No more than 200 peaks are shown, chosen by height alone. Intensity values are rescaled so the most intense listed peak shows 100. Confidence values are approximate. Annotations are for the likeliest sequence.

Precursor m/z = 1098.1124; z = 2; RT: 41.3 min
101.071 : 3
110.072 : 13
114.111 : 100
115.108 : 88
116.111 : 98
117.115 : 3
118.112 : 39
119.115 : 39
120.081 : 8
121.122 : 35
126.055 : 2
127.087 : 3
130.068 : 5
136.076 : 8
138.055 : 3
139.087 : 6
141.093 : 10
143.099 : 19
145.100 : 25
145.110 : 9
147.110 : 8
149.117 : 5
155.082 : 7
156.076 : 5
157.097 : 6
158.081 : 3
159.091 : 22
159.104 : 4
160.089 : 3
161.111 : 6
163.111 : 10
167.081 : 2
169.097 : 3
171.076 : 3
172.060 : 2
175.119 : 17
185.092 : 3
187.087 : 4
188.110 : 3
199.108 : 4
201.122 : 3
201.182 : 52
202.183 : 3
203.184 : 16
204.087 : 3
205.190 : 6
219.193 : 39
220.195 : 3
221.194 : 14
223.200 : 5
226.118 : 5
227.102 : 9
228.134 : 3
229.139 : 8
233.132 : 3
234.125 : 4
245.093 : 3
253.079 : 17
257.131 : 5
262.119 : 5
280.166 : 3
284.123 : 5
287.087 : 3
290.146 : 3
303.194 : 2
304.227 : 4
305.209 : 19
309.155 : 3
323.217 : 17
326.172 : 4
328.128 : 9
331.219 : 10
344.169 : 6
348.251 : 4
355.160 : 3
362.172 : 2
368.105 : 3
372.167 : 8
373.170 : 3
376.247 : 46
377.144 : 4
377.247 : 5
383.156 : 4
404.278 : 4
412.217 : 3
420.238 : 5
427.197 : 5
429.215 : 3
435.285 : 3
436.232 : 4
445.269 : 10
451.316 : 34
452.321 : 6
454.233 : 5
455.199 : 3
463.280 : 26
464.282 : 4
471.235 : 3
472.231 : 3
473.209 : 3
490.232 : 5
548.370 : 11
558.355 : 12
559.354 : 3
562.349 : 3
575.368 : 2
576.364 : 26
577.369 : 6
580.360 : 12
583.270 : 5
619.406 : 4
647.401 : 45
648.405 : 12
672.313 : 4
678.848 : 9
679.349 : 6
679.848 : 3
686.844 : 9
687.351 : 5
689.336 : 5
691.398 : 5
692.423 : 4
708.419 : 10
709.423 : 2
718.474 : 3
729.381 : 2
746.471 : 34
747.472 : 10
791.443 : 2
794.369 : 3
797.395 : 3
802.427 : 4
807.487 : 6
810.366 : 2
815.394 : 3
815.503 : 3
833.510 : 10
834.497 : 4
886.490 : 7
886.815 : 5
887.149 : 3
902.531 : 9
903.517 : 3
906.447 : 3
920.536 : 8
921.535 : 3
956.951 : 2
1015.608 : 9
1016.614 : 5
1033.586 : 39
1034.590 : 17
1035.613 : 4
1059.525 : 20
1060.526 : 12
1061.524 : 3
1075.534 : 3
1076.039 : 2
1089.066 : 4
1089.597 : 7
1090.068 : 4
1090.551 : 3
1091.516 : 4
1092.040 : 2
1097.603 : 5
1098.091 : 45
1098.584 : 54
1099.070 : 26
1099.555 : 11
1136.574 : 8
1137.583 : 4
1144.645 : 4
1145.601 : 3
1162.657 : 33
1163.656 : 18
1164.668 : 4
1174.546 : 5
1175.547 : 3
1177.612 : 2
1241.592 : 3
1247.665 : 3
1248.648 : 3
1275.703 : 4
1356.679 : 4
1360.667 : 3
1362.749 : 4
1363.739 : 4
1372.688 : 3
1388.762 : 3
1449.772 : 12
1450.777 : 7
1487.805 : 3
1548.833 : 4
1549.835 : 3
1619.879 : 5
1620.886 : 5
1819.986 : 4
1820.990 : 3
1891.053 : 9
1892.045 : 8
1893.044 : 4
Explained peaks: y1 at 451.316; y2 at 580.360; y3 at 708.419; y4 at 807.487; y6 at 1033.586; y8 at 1275.703; y9 at 1362.749; y10 at 1449.772; y11 at 1548.833; y12 at 1619.879; y14 at 1819.986; b1 at 376.247; b2 at 463.280; b3 at 576.364; b4 at 647.401; b5 at 746.471; b6 at 833.510; b7 at 920.536; b9 at 1162.657; b11 at 1388.762; b12 at 1487.805; y2-H2O at 562.349; y3-NH3 at 691.398; y7-NH3 at 1145.601; b2-H2O at 445.269; b3-H2O at 558.355; b6-H2O at 815.503; b7-H2O at 902.531; b8-H2O at 1015.608; b9-H2O at 1144.645; a1 at 348.251; a2 at 435.285; a3 at 548.370; a4 at 619.406; a5 at 718.474; prec-NH3++ at 1089.597; internal EP-CO at 199.108; internal SI at 201.122; internal EP at 227.102; internal VQ at 228.134; internal PEV at 326.172; internal PEVQE at 583.270; Q immonium at 101.071; intact tag at 305.209; reporter ion at 114.111; reporter ion at 115.108; reporter ion at 116.111; reporter ion at 117.115; reporter ion at 118.112; reporter ion at 119.115; reporter ion at 121.122; b1 iso1 at 377.247; y1 iso1 at 452.321; b2 iso1 at 464.282; b3-H2O iso1 at 559.354; b3 iso1 at 577.369; b4 iso1 at 648.405; y3 iso1 at 709.423; b5 iso1 at 747.472; b7 iso1 at 921.535; b8-H2O iso1 at 1016.614; y6 iso1 at 1034.590; b9 iso1 at 1163.656; b9 iso2 at 1164.668; y10 iso1 at 1450.777; y11 iso1 at 1549.835; y12 iso1 at 1620.886; y14 iso1 at 1820.990
Leading candidate: [+304.2054]-ASIAVSSLEPEVQEK[+304.2054] [90%]
Calculated monoisotopic mass: 2194.2306 Da; Error: -9.3 ppm; Intensity explained: 53%; Cleavages seen: 12 of 14; Protein match: Putative sideroflexin 1,2,3 (C7M84_000982, A0A3R7ME99); Location: 193-207; Observed mass: 2194.210 Da

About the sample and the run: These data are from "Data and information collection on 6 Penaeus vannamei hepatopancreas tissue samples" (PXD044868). The biological material was derived from Penaeus vannamei. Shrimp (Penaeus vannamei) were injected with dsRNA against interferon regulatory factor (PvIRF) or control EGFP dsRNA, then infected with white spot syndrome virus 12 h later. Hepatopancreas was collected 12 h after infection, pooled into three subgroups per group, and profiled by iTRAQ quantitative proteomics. Recorded for this sample: material: hepatopancreas; treatment: white spot syndrome virus infection; time: 12 h post infection. Cleavage enzyme: trypsin. Instrument = Q Exactive HF.